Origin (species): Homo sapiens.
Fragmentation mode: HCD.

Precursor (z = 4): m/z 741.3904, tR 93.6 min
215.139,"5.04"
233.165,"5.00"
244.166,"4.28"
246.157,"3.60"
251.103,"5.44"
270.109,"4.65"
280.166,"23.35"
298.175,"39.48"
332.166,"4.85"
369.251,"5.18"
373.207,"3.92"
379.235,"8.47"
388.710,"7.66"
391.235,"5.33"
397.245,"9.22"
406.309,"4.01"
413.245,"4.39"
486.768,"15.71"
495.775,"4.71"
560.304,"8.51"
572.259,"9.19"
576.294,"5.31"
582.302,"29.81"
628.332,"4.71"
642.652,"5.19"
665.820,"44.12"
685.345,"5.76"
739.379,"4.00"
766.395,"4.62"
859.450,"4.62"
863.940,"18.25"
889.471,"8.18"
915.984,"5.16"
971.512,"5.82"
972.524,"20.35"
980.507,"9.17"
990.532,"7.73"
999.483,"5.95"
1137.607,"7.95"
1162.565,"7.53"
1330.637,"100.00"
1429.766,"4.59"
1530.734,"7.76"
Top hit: PAHYIPPLTFVPVTVPAYWQIHMER
Confidence: 90%
PTMs: none; Mass error: -1.3 ppm; Explained intensity: 75%; Observed mass: 2961.532 Da; Order not fixed by the main ion series: P1-I5, L8-T9, P12-V13, T14-V15, P16-Y18, W19-Q20, H22-R25
Peaks accounted for: {"internal LT": 215.139, "internal PVT-H2O": 280.166, "internal PVT": 298.175, "b7 2+": 388.710, "internal VPVT": 397.245, "b9-H2O 2+": 486.768, "b9 2+": 495.775, "b10-H2O 2+": 560.304, "y4": 572.259, "y14 3+": 576.294, "b5": 582.302, "y10 2+": 665.820, "y5": 685.345, "y14 2+": 863.940, "b9-H2O": 972.524, "b9": 990.532, "y7": 999.483, "b10": 1137.607, "y10": 1330.637, "y12": 1530.734}